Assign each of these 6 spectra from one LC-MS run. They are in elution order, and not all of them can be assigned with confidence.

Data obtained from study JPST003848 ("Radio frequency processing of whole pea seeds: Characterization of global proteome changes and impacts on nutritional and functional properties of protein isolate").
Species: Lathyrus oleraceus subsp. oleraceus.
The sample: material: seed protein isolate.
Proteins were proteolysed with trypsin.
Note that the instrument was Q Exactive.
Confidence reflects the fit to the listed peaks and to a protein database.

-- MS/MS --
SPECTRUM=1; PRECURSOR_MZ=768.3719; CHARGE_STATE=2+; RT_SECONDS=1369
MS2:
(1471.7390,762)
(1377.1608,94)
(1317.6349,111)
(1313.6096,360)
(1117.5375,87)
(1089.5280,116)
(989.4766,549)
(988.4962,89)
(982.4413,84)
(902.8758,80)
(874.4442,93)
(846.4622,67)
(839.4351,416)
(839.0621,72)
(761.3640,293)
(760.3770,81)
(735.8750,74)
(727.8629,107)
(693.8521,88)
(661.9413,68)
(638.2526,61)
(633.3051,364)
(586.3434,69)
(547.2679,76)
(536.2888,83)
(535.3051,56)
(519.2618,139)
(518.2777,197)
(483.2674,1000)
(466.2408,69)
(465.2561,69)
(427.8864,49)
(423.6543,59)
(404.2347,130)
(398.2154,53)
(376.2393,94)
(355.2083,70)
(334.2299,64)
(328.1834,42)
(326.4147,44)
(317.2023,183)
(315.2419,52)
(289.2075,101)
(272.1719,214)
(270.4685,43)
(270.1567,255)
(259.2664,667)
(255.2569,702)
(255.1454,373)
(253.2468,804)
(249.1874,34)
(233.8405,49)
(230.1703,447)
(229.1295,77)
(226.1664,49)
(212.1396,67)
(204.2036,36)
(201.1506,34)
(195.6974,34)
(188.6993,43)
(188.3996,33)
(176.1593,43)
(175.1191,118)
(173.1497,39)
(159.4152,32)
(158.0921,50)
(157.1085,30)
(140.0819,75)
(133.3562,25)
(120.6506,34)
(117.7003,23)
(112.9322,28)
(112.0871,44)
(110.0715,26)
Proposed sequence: (+229.16)-SSNN(+0.98)QLDQM(+15.99)PR (65%); or (+229.16)-SSN(+0.98)NQLDQM(+15.99)PR (35%)
Annotated peaks under the best match:
483.2674: y4-64
989.4766: b7
230.1703: whole tag
839.4351: y7-64
255.1454: y2-17
633.3051: b4
761.3640: b5
272.1719: y2
518.2777: b3
317.2023: b1
404.2347: b2
175.1191: y1
289.2075: a1
376.2393: a2
874.4442: b6
1117.5375: b8
547.2679: y4
355.2083: y3-64
158.0921: y1-17
112.0871: R-17 immonium
157.1085: y1-18

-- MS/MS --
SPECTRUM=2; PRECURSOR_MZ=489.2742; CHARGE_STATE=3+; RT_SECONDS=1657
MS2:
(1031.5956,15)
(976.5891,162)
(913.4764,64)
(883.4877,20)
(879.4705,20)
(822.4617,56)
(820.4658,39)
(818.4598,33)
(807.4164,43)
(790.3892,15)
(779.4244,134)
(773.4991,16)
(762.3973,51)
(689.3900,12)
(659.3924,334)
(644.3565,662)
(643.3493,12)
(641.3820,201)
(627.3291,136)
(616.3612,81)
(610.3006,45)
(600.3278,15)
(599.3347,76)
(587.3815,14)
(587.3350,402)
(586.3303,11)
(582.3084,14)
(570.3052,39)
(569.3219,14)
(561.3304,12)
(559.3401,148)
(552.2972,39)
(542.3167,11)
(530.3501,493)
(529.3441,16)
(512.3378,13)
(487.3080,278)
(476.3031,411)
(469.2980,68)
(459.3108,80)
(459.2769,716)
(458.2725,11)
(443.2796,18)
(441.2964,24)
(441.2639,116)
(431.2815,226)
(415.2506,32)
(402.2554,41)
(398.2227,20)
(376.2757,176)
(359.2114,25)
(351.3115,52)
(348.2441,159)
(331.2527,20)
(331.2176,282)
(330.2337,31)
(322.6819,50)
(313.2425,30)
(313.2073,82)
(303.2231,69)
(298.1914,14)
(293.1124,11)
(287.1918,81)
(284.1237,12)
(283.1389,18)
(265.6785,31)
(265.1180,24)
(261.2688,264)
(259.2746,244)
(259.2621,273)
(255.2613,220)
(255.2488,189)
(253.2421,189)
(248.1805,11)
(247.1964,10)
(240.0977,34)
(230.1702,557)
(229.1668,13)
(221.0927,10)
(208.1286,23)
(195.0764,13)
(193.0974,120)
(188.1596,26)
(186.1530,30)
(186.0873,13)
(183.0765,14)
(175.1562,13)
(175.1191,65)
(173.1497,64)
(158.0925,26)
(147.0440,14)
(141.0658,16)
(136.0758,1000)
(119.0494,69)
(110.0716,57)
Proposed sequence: (+229.16)-TQQGYEAT(-18.01)K(+229.16) (90%)
Cleavages seen: 8 of 8; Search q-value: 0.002
Annotated peaks:
136.0758: Y immonium
459.2769: b2
644.3565: b4
230.1702: whole tag
530.3501: y3
587.3350: b3
659.3924: y4
331.2176: b1
431.2815: a2
641.3820: y4-18
376.2757: y1
559.3401: a3
627.3291: b4-17
779.4244: a5
193.0974: int(GY-28)
441.2639: b2-18
616.3612: a4
459.3108: y2
303.2231: a1
822.4617: y5
807.4164: b5
570.3052: b3-17
265.6785: y3^2
158.0925: int(QG-28)
265.1180: int(YE-28)
879.4705: y6
790.3892: b5-17
569.3219: b3-18
512.3378: y3-18
186.0873: int(QG)
284.1237: int(EAT(-18.01))
293.1124: int(YE)
221.0927: int(GY)

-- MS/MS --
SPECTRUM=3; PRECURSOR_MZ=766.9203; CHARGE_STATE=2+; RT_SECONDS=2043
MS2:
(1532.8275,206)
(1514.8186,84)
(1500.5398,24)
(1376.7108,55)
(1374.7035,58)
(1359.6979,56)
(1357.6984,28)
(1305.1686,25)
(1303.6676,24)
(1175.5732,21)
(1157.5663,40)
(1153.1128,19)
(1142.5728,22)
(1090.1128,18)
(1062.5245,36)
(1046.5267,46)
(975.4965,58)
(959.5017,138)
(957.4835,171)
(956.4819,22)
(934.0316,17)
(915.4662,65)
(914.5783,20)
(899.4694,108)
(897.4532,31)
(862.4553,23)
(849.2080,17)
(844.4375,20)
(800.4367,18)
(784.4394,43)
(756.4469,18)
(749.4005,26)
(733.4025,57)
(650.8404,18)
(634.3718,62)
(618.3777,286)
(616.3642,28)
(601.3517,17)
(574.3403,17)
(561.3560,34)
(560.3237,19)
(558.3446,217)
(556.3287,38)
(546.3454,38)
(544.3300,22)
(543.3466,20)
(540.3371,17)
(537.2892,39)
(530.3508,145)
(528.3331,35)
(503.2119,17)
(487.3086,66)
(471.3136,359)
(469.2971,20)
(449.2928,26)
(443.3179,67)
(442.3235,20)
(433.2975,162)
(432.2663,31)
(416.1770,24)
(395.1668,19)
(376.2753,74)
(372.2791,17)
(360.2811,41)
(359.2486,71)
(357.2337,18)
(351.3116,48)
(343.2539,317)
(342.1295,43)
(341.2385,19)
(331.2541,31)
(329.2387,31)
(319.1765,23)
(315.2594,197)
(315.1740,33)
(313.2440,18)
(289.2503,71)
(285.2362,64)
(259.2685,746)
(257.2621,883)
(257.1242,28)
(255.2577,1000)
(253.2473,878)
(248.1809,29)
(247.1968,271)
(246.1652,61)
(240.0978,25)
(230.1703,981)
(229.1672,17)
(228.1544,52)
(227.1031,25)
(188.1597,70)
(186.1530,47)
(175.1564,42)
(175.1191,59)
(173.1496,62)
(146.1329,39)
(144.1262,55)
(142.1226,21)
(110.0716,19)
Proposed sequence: (+229.16)-LQSP(+15.99)EDGQGK(+229.16) (75%)
Annotated peaks:
230.1703: whole tag
471.3136: b2
343.2539: b1
618.3777: y4
558.3446: b3
1532.8275: precursor
315.2594: a1
957.4835: y7-18
433.2975: y2
530.3508: a3
376.2753: y1
359.2486: y1-17
443.3179: a2
915.4662: b6
975.4965: y7
733.4025: y5
1157.5663: b9
1062.5245: y8
561.3560: y3
897.4532: b6-18
862.4553: y6
544.3300: y3-17
543.3466: y3-18
844.4375: y6-18
800.4367: b5
601.3517: y4-17
540.3371: b3-18

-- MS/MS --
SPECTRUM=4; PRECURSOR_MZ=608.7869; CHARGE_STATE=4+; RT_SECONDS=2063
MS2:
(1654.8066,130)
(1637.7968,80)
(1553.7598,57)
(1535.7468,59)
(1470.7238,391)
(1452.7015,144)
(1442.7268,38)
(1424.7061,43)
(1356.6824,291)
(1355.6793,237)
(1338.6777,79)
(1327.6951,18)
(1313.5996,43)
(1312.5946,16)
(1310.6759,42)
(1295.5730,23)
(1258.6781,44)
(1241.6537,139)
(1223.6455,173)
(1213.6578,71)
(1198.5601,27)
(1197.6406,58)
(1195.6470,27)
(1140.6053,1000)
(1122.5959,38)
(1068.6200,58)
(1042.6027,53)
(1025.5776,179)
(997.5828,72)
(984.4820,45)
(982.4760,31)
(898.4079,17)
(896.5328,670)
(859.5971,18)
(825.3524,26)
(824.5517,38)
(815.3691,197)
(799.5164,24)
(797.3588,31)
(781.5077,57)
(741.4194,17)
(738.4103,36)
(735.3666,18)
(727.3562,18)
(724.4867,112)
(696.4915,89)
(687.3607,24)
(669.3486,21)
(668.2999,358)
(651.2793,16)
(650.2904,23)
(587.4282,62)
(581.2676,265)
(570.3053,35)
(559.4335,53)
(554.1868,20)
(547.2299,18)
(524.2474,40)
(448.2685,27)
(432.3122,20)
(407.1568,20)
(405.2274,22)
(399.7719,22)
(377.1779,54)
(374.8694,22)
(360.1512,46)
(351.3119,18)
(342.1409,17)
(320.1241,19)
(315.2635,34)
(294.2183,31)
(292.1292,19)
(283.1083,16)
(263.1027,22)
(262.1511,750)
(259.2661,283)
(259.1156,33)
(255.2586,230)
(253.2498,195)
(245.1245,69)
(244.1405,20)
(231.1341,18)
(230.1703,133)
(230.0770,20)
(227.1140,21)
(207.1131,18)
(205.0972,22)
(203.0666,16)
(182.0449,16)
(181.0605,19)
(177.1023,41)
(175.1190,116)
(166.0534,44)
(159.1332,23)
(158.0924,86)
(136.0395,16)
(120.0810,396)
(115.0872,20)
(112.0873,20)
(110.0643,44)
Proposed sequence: (+229.16)-K(+229.16)HGDEDTN(+0.98)NM(+15.99)FSGFDSR (65%); or (+229.16)-K(+229.16)HGDEDTNN(+0.98)M(+15.99)FSGFDSR (20%); or (+229.16)-K(+229.16)HGDEDTNNM(+15.99)FSGFDSR isolated at M+1 (10%)
Annotated peaks under the best match:
1140.6053: b6
262.1511: y2
896.5328: b4
120.0810: F immonium
1470.7238: b9
668.2999: y6
1356.6824: b8
581.2676: y5
815.3691: y7
1025.5776: b5
1223.6455: b7-18
1452.7015: b9-18
1241.6537: b7
230.1703: whole tag
175.1190: y1
724.4867: b2
696.4915: a2
158.0924: y1-17
1338.6777: b8-18
997.5828: a5
1213.6578: a7
245.1245: y2-17
587.4282: b1
1553.7598: b10-64
781.5077: b3
377.1779: y3
559.4335: a1
360.1512: y3-17
177.1023: int(GF-28)
524.2474: y4
1442.7268: a9
1122.5959: b6-18
294.2183: b1^2
797.3588: y7-18
650.2904: y6-18
205.0972: int(GF)
263.1027: int(FD)
230.0770: int(N(+0.98)N)
244.1405: y2-18
407.1568: int(SGFD)
112.0873: R-17 immonium
320.1241: int(GFD)
292.1292: int(FSG)
727.3562: b9-17^2
898.4079: y8-64
651.2793: y6-17
203.0666: int(DS)

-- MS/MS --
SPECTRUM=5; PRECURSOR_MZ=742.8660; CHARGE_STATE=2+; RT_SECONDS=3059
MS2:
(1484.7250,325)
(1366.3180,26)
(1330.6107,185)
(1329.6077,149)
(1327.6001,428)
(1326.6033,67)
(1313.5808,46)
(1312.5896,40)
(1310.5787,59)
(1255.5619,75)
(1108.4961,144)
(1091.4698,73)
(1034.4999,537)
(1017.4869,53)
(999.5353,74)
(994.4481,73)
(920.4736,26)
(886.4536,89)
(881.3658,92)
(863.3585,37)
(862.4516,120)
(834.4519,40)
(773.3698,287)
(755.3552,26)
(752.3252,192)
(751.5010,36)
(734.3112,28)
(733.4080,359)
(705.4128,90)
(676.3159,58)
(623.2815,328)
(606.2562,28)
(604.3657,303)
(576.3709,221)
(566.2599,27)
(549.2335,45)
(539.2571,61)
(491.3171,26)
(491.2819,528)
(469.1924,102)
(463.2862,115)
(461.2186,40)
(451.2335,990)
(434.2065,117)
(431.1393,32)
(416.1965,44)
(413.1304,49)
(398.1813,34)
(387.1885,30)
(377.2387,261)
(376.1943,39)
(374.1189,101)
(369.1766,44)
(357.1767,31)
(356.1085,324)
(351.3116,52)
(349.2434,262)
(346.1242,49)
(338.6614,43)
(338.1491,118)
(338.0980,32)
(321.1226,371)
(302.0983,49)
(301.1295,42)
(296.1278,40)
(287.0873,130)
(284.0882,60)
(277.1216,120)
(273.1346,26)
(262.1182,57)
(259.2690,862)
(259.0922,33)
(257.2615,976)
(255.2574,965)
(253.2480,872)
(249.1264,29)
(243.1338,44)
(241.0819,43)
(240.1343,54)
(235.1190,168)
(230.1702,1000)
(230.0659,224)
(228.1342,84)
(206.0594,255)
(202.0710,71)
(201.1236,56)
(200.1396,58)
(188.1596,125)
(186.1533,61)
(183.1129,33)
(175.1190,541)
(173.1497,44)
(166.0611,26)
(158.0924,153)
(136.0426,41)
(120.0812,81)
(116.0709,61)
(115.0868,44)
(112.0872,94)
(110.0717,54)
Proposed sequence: (+229.16)-FNLEEGDIM(+31.99)R (90%)
Cleavages seen: 9 of 9; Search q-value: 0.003
Annotated peaks:
230.1702: whole tag
451.2335: y3
175.1190: y1
1034.4999: b7
491.2819: b2
321.1226: y2-17
733.4080: b4
623.2815: y5
1484.7250: precursor
604.3657: b3
349.2434: a1
377.2387: b1
576.3709: a3
752.3252: y6
158.0924: y1-17
1108.4961: y9
862.4516: b5
338.1491: y2
434.2065: y3-17
463.2862: a2
112.0872: R-17 immonium
881.3658: y7
705.4128: a4
120.0812: F immonium
994.4481: y8
1091.4698: y9-17
284.0882: int(EGD-18)
302.0983: int(EGD)
549.2335: y4-17
834.4519: a5
863.3585: y7-18
431.1393: int(EEGD)
357.1767: int(NLE)
734.3112: y6-18
606.2562: y5-17
566.2599: y4

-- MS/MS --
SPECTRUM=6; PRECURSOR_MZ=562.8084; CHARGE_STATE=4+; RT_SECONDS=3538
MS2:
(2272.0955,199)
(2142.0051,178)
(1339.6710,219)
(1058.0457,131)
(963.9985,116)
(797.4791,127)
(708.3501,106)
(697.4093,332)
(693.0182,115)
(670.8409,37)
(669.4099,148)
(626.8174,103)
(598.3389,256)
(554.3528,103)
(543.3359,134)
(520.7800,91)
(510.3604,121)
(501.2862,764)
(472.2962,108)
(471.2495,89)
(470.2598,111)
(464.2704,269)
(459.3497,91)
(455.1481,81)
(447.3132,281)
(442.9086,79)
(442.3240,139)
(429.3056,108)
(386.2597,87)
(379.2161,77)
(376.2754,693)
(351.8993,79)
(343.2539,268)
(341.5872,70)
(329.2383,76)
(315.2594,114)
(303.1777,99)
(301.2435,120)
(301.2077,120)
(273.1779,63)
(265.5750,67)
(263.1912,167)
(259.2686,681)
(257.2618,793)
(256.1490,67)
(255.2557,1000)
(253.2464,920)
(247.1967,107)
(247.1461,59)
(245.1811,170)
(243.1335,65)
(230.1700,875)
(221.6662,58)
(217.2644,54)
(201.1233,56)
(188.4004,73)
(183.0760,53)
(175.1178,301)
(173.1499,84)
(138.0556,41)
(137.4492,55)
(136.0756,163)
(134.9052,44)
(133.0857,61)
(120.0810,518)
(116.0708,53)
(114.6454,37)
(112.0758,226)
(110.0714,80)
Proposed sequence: (+229.16)-VGDPVVISPDVTNEQAK(+229.16) and a sodium ion in place of a proton (+21.982 Da), position not fixed by the fragments (90%)
Annotated peaks:
230.1700: whole tag
501.2862: b3
376.2754: y1
697.4093: b5
447.3132: y2
598.3389: b4
1339.6710: y10
669.4099: a5
301.2435: a1
626.8174: y9^2
520.7800: y7^2
471.2495: y6^2
386.2597: b2
329.2383: b1